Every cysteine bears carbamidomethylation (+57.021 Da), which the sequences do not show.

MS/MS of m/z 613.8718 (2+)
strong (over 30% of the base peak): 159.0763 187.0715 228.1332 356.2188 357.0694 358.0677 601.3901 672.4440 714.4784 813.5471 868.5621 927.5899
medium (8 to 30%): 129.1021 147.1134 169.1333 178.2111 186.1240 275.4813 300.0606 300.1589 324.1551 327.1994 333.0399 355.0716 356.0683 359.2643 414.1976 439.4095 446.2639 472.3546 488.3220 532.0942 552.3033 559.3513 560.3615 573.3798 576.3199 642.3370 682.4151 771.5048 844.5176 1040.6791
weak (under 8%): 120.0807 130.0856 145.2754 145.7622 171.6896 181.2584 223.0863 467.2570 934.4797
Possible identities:
- DALNVLEILVK (secure)
Chemical formula: C56H99N13O17 | Error: +0.7 ppm | Bond coverage: 8 of 10 | Protein's organism: Trichoplusia ni | Order taken from the database: D1-A2, L9-V10
Fragment matches: 147.11: y1+, 359.26: y3+, 472.35: y4+, 601.39: y5+, 714.48: y6+, 813.55: y7+, 927.59: y8+, 1040.68: y9+, 187.07: b2+, 300.16: b3+, 414.20: b4+, 129.10: y1-H2O+, 130.09: y1-NH3+, 159.08: a2+, 228.13: int LN, 356.22: int LEI

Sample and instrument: Species in the dataset: Spodoptera frugiperda and Trichoplusia ni. The sample: strain: High Five; material: cells; extract: tryptic peptides, high pH reversed-phase prefractionated; method: MaxQuant Andromeda peak list, HCD FTMS. Protease: trypsin. Fragment peaks have been charge-reduced to 1+ wherever their charge could be determined.